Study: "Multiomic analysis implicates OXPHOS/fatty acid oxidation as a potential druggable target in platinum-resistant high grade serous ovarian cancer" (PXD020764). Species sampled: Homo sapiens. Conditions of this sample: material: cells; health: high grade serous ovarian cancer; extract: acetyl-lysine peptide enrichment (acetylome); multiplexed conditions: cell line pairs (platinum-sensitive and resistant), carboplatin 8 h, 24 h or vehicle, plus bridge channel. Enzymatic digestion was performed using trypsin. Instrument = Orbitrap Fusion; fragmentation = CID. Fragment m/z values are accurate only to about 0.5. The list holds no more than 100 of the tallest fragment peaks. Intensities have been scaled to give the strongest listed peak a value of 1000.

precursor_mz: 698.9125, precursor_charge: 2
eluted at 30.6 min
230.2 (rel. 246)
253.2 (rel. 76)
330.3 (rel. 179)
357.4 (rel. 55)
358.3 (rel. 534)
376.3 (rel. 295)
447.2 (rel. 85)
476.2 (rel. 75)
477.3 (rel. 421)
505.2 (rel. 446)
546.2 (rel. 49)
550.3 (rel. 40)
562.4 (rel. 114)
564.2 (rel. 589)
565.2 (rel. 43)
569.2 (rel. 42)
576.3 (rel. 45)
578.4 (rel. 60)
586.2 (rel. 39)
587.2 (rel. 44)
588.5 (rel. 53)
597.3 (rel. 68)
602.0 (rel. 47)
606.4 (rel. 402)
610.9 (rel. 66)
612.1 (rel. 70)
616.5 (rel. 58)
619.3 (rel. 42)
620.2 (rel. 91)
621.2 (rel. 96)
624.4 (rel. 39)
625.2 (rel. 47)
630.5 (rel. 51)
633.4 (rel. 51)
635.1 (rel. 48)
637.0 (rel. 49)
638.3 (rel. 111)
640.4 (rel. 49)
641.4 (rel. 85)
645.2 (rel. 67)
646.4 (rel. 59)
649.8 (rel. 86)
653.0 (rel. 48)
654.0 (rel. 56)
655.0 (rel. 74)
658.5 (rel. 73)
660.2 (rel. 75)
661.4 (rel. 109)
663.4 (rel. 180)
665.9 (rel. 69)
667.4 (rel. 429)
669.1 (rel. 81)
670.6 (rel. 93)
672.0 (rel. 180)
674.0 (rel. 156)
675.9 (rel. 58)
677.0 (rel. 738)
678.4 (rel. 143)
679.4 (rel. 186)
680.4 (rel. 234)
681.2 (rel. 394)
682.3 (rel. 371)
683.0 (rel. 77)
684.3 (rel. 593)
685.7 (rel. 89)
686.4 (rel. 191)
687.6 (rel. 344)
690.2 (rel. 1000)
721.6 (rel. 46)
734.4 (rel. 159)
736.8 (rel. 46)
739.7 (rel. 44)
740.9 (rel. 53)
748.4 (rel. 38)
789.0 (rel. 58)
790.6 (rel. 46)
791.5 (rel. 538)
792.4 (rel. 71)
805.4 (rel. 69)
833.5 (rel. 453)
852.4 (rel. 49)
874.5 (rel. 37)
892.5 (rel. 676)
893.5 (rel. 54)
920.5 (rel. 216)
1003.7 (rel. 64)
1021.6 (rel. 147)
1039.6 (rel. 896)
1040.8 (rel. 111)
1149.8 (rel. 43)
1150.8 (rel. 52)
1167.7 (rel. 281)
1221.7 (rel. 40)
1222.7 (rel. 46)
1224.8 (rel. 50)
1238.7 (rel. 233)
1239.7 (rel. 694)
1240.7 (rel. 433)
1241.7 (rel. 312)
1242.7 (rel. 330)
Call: (+229.16)-QFTGK(+42.01)STK(+229.16), confident
Chemical formula: C57[13C]8H107N13[15N]2O18 | Monoisotopic mass: 1395.8128 Da | Precursor mass error: -1.7 ppm | Share of listed intensity explained: 43% | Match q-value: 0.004 | Source protein: Pumilio homolog 3 (PUM3, Q15397) | Residues: 8-15
Ions assigned: 330.3 [a1]; 358.3 [b1]; 376.3 [y1]; 477.3 [a2 or y2]; 505.2 [b2]; 564.2 [y3]; 565.2 [y3 isotope]; 578.4 [a3]; 606.4 [b3]; 663.4 [b4]; 690.2 [precursor-H2O^2+]; 734.4 [y4]; 791.5 [y5]; 792.4 [y5 isotope]; 833.5 [b5]; 874.5 [y6-H2O]; 892.5 [y6]; 893.5 [y6 isotope]; 920.5 [b6]; 1021.6 [b7]; 1039.6 [y7]; 1040.8 [y7 isotope]